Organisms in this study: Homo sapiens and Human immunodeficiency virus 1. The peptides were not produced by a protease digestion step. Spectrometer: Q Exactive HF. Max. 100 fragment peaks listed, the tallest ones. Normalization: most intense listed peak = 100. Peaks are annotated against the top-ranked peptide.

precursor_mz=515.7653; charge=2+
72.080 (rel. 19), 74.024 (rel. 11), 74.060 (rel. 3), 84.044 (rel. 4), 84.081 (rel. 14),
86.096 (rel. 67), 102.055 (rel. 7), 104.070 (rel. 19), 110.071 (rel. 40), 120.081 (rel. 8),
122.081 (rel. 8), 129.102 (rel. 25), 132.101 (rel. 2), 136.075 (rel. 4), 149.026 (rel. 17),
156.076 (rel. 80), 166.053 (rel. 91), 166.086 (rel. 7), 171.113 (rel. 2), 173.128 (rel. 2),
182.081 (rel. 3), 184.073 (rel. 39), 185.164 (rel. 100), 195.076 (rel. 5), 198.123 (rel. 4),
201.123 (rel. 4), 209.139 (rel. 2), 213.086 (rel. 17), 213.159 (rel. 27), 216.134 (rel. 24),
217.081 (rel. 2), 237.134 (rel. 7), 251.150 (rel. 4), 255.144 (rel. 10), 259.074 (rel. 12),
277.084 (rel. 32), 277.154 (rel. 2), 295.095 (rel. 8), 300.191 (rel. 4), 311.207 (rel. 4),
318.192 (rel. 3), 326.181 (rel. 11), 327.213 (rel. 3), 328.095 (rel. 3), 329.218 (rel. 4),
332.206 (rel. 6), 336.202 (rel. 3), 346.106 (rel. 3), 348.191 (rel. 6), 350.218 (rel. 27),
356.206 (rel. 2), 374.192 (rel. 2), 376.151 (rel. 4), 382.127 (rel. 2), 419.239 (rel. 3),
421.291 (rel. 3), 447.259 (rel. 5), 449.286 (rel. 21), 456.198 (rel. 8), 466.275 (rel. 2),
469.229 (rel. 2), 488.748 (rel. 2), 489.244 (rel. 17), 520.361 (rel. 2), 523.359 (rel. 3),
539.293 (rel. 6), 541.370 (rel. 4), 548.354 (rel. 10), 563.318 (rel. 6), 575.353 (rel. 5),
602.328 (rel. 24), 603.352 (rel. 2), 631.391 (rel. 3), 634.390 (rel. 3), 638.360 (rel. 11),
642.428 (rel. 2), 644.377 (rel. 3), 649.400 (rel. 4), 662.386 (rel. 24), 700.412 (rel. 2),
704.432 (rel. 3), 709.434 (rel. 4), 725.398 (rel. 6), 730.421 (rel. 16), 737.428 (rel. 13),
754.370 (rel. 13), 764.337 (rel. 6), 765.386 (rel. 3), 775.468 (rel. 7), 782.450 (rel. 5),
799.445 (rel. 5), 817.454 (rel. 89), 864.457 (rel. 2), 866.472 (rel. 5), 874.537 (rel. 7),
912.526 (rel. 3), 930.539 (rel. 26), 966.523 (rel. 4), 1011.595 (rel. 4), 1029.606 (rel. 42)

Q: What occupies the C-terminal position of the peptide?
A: M (methionine).

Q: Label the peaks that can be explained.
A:
| m/z | ion |
|---|---|
| 185.164 | a2 |
| 166.053 | y1 |
| 86.096 | imm L/I |
| 110.071 | imm H |
| 277.084 | y2-H2O |
| 213.159 | b2 |
| 350.218 | b3 |
| 449.286 | b4 |
| 72.080 | imm V |
| 754.370 | y7-CH4SO |
| 548.354 | b5 |
| 295.095 | y2 |
| 102.055 | imm E |
| 332.206 | b3-H2O |
| 300.191 | int VVT |
| 649.400 | b6 |
| 84.044 | imm E-H2O |
| 421.291 | a4 |
| 631.391 | b6-H2O |
| 336.202 | int HVV |
| 74.060 | imm T |
| 520.361 | a5 |
| 382.127 | y3 |

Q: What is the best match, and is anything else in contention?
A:
1) VIHVVTSEM[Oxidation] (prob. 99%)

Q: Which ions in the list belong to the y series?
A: y1, y2 and y3.

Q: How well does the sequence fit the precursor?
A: The error is -0.4 ppm relative to the theoretical m/z of 515.7655.